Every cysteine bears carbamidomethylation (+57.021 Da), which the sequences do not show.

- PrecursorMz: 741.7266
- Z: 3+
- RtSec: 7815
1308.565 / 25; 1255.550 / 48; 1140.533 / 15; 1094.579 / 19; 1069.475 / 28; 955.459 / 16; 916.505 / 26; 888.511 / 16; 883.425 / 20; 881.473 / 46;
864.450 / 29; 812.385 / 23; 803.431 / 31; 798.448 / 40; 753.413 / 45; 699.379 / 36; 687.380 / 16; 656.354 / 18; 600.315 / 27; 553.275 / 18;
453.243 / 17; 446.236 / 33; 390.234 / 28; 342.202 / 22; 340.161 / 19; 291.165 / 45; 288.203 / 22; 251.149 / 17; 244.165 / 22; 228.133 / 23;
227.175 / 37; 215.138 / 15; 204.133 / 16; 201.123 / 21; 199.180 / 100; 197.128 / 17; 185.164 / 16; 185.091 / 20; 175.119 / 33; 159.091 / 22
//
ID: TTHLFVVTTENVQSYIVSGK
Conf.: secure, 99%
Modifications: none | Chemical formula: C100H159N25O32 | Theoretical neutral mass: 2222.1583 Da | Share of listed intensity explained: 38% | Bond coverage: 11 of 19 | Protein match: Vacuolar protein sorting-associated protein 11 homolog (Vps11, Q91W86) | Residues: 200-219 | Species: Mus musculus
Fragment assignments:
- b2-H2O, 185.091
- y2, 204.133
- y3, 291.165
- b3, 340.161
- y4, 390.234
- b4, 453.243
- b5, 600.315
- b6, 699.379
- y7, 753.413
- b7, 798.448
- y15-H2O^2, 803.431
- y8-NH3, 864.450
- y8, 881.473
- y10, 1094.579

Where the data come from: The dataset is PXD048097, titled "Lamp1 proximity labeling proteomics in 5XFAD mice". Sample from Mus musculus. Sample details: treatment: proximity labeling with Lamp1 bait. Digest: trypsin. Spectra were recorded on Q Exactive using HCD fragmentation.